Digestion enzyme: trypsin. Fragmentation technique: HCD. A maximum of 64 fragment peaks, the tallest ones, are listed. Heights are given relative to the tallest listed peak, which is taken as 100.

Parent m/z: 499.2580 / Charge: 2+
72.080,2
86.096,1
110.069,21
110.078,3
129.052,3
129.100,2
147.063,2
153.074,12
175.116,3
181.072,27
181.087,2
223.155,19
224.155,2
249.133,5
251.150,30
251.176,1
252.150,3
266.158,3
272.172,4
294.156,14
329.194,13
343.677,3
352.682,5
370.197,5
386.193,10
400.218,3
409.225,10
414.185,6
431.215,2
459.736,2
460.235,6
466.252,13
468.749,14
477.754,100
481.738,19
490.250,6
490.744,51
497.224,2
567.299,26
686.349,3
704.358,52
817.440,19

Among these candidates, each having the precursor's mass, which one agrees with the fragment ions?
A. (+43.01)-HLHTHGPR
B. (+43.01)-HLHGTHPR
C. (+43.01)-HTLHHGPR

Option A: (+43.01)-HLHTHGPR.

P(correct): 99%
Explained peaks:
m/z 86.10: Imm-L/I
m/z 110.07: Imm-H
m/z 153.07: a1
m/z 175.12: y1
m/z 181.07: b1
m/z 223.16: internal LH-CO
m/z 251.15: internal LH
m/z 266.16: a2
m/z 272.17: y2
m/z 294.16: b2
m/z 329.19: y3
m/z 343.68: y6-H2O(2+)
m/z 352.68: y6(2+)
m/z 400.22: y7-H2O(2+)
m/z 409.23: y7(2+)
m/z 431.22: b3
m/z 466.25: y4
m/z 490.25: p-H2O(2+)
m/z 490.74: p-NH3(2+)
m/z 567.30: y5
m/z 686.35: y6-H2O
m/z 704.36: y6
m/z 817.44: y7